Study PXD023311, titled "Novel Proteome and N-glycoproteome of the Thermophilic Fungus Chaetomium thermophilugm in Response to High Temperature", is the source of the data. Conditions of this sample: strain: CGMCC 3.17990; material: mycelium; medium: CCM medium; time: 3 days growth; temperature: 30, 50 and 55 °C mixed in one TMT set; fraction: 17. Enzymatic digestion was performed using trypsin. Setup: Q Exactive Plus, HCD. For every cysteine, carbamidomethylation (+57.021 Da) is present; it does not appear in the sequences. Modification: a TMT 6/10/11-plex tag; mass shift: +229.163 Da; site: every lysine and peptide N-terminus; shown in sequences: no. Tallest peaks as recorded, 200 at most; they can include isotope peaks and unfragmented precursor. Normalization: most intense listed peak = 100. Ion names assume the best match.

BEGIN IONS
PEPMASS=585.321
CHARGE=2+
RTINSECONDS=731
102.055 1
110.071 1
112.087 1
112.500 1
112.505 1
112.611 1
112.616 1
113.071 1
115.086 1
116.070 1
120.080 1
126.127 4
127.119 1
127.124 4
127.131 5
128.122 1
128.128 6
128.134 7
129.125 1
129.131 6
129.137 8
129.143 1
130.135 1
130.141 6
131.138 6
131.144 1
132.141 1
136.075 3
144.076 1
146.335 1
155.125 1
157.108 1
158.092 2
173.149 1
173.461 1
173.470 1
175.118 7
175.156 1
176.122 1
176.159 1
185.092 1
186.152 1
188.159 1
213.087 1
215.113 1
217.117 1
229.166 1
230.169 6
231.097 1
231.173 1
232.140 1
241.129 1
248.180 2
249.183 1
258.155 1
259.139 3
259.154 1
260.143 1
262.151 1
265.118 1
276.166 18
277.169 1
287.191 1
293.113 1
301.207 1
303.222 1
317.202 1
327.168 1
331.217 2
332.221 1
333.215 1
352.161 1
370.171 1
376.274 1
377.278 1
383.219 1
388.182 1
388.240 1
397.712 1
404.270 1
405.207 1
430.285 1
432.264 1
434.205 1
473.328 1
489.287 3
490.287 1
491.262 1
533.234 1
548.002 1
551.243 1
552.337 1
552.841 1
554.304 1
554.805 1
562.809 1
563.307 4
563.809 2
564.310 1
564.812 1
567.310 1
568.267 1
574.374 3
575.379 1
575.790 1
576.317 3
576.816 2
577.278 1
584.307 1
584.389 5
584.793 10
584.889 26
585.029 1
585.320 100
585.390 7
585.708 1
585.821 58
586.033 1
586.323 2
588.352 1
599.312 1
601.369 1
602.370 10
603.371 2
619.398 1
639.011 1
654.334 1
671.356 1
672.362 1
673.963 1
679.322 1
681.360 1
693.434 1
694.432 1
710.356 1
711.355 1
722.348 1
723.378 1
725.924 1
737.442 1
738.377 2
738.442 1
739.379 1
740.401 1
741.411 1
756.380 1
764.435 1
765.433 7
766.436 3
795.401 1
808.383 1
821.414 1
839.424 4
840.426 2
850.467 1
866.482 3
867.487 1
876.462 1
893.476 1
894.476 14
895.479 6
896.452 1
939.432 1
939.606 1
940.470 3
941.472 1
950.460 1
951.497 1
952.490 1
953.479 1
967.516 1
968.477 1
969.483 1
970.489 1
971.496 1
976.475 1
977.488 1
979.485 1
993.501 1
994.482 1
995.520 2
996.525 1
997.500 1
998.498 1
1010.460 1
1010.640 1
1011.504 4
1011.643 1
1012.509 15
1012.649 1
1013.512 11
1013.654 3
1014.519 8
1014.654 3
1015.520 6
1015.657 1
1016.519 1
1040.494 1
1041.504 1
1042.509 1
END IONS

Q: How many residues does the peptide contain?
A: 8 residues long.

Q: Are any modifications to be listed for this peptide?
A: None.

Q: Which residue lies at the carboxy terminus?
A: It is arginine (R).

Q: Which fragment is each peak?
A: 175.12 (y(1)); 276.17 (y(2)); 405.21 (y(3)); 568.27 (y(4)); 681.36 (y(5)); 738.38 (y(6)); 839.42 (y(7)); 331.22 (b(1)); 432.26 (b(2)); 489.29 (b(3)); 602.37 (b(4)); 765.43 (b(5)); 894.48 (b(6)); 995.52 (b(7)); 157.11 (y(1)-H2O); 158.09 (y(1)-NH3); 258.16 (y(2)-H2O); 259.14 (y(2)-NH3); 388.18 (y(3)-NH3); 551.24 (y(4)-NH3); 821.41 (y(7)-H2O); 876.46 (b(6)-H2O); 303.22 (a(1)); 404.27 (a(2)); 574.37 (a(4)); 737.44 (a(5)); 866.48 (a(6)); 576.32 (prec-H2O(2+)); 585.32 (prec(2+)); 213.09 (internal-ET-H2O); 231.10 (internal-ET); 265.12 (internal-YE-CO); 293.11 (internal-YE); 102.06 (imm E); 112.09 (imm R-NH3); 136.08 (imm Y); 230.17 (intact tag); 126.13 (reporter ion); 127.12 (reporter ion); 127.12 (reporter ion); 127.13 (reporter ion); 128.12 (reporter ion); 128.13 (reporter ion); 128.13 (reporter ion); 129.13 (reporter ion); 129.13 (reporter ion); 129.14 (reporter ion); 129.14 (reporter ion); 130.14 (reporter ion); 130.14 (reporter ion); 131.14 (reporter ion); 131.14 (reporter ion); 132.14 (reporter ion 13C); 176.12 (y(1) 13C); 231.17 (intact tag 13C); 260.14 (y(2)-NH3 13C); 277.17 (y(2) 13C); 332.22 (b(1) 13C); 490.29 (b(3) 13C); 575.38 (a(4) 13C); 576.82 (prec-H2O(2+) 13C); 585.82 (prec(2+) 13C); 586.32 (prec(2+) 13C2); 603.37 (b(4) 13C); 738.44 (a(5) 13C); 739.38 (y(6) 13C); 766.44 (b(5) 13C); 840.43 (y(7) 13C); 867.49 (a(6) 13C); 895.48 (b(6) 13C); 996.53 (b(7) 13C)

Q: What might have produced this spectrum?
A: TTGIYETR [99%]

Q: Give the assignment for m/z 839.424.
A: You are looking at y(7) at m/z 839.424, which corresponds to the last 7 residues (TGIYETR), charge 1+.